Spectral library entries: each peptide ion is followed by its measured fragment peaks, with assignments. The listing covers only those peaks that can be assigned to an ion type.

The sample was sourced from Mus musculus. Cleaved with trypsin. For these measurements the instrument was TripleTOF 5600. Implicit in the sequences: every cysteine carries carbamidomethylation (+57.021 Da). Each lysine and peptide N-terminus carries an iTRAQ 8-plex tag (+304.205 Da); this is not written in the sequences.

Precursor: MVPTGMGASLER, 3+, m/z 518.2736
mz: 104.053, intensity: 655, label: Imm-M
mz: 158.093, intensity: 556, label: y(1)-NH3
mz: 173.129, intensity: 735, label: int SL-CO
mz: 175.119, intensity: 2693, label: y(1)
mz: 189.070, intensity: 547, label: int GM
mz: 201.122, intensity: 448, label: int SL
mz: 216.099, intensity: 649, label: int GAS
mz: 238.118, intensity: 1052, label: int PTG-H2O
mz: 256.128, intensity: 393, label: int PTG
mz: 287.133, intensity: 851, label: y(2)-NH3
mz: 304.161, intensity: 459, label: y(2)
mz: 305.210, intensity: 1879, label: tag ion
mz: 400.223, intensity: 434, label: y(3)-NH3
mz: 408.256, intensity: 2208, label: a(1)
mz: 417.245, intensity: 554, label: y(3)
mz: 436.250, intensity: 10000, label: b(1)
mz: 487.254, intensity: 388, label: y(4)-NH3
mz: 504.278, intensity: 1619, label: y(4)
mz: 507.324, intensity: 1569, label: a(2)
mz: 535.315, intensity: 5796, label: b(2)
mz: 575.313, intensity: 900, label: y(5)
mz: 632.334, intensity: 4731, label: y(6)
mz: 733.421, intensity: 316, label: b(4)
mz: 763.382, intensity: 813, label: y(7)
mz: 790.446, intensity: 792, label: b(5)
mz: 820.395, intensity: 3103, label: y(8)
mz: 921.454, intensity: 1571, label: y(9)
mz: 1000.489, intensity: 801, label: y(10)-H2O
mz: 1018.499, intensity: 900, label: y(10)
Probability correct: 0.99

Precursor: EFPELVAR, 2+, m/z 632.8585
mz: 175.118, intensity: 2394, label: y(1)
mz: 305.211, intensity: 732, label: tag ion
mz: 345.227, intensity: 368, label: y(3)
mz: 434.252, intensity: 1542, label: b(1)
mz: 458.309, intensity: 636, label: y(4)
mz: 553.331, intensity: 425, label: a(2)
mz: 581.321, intensity: 657, label: b(2)
mz: 587.359, intensity: 345, label: y(5)
mz: 684.395, intensity: 1060, label: y(6)
mz: 807.409, intensity: 965, label: b(4)
mz: 831.481, intensity: 1427, label: y(7)
mz: 920.510, intensity: 558, label: b(5)
mz: 1264.710, intensity: 10000, label: p
Probability correct: 0.99

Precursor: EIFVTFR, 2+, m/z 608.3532
mz: 175.119, intensity: 1523, label: y(1)
mz: 305.160, intensity: 556, label: y(2)-NH3
mz: 305.208, intensity: 269, label: tag ion
mz: 434.250, intensity: 2964, label: b(1)
mz: 519.336, intensity: 312, label: a(2)
mz: 522.304, intensity: 580, label: y(4)
mz: 547.335, intensity: 1343, label: b(2)
mz: 599.352, intensity: 245, label: p-H2O²⁺
mz: 669.366, intensity: 1389, label: y(5)
mz: 694.402, intensity: 1266, label: b(3)
mz: 782.449, intensity: 2996, label: y(6)
mz: 793.470, intensity: 935, label: b(4)
mz: 894.517, intensity: 359, label: b(5)
mz: 1215.701, intensity: 10000, label: p
Probability correct: 0.99